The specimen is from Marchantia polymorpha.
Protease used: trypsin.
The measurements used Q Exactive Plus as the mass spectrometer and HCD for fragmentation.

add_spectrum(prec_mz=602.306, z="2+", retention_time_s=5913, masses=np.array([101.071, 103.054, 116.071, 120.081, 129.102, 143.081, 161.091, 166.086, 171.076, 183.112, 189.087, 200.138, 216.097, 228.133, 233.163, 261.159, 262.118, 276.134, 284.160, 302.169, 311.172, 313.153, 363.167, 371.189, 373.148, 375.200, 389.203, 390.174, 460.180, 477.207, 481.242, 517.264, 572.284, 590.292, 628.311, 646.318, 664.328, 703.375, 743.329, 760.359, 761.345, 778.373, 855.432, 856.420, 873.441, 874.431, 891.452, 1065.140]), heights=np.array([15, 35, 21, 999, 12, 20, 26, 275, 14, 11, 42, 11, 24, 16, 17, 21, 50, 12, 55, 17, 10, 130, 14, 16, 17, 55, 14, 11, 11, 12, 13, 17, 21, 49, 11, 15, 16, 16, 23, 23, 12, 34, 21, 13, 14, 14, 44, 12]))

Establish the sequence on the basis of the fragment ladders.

With m/z 602.306 and charge 2+, the precursor has a neutral mass of 1202.597 Da.

b series, read from the N-terminus, beginning at a proton (1.007):
b2 189.087: +188.080 = perhaps G + M, or S + T (order unknown)
b3 302.169: +113.082 = L/I
b4 389.203: +87.034 = S
b5 517.264: +128.061 = Q
b6 664.328: +147.064 = F
b7 778.373: +114.045 = N
b8 891.452: +113.079 = L/I
Taking water and the last b ion from MH+ leaves 294.14 = possibly F + F

From these steps alone: {188.080}LSQFNL{294.14}. I and L are not distinguished.

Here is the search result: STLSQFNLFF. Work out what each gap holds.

Gap 188.080 -> ST (188.080)
Gap 294.14 -> FF (294.137)
The peptide's calculated mass is 1202.597 Da.

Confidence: near certain, 99%
Identified fragments: imm F at 120.08, y1+ at 166.09, y2+ at 313.15, internal FNL at 375.20, b3-H2O+ at 284.16, internal FN at 262.12, b8+ at 891.45, b2+ at 189.09, b7+ at 778.37, a2+ at 161.09, internal SQ at 216.10, b7-H2O+ at 760.36, internal LF at 261.16, b5+ at 517.26, internal LF-CO at 233.16, b3+ at 302.17, b6+ at 664.33, internal NL at 228.13, b4-H2O+ at 371.19, b6-H2O+ at 646.32, imm Q at 101.07, b2-H2O+ at 171.08, b8-H2O+ at 873.44, internal SQF at 363.17, b8-NH3+ at 874.43, b4+ at 389.20, b7-NH3+ at 761.35, internal SQFN at 477.21, internal QF at 276.13, internal QFN at 390.17, internal NL-CO at 200.14